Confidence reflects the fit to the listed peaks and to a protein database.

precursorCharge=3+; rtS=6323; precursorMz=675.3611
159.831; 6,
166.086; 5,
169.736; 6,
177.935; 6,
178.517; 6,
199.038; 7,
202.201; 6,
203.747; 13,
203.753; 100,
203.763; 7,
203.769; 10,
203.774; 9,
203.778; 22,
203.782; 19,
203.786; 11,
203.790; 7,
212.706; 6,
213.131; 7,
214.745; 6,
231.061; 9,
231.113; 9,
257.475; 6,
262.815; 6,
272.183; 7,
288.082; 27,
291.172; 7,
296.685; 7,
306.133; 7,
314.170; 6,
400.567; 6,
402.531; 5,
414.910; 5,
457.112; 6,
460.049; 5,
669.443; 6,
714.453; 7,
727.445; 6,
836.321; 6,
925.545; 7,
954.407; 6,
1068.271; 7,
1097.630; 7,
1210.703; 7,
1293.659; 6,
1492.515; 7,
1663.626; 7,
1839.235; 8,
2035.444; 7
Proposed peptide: DDGALAEAAITALHSSIGALK (very likely, 85%)
Theoretical neutral mass: 2023.0586 Da
Precursor mass error: +1.4 ppm
Explained intensity: 12%
Bond coverage: 5 of 20
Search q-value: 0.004
Neutral mass: 2023.061 Da
Order taken from the database: A4-A9, T11-A12, L13-K21
Identified fragments: 288.082 b3+, 231.061 b2+, 1097.630 y11+, 1210.703 y12+, 925.545 y9+

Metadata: Enzyme used for proteolysis: trypsin. The experiment used Q Exactive as its mass spectrometer.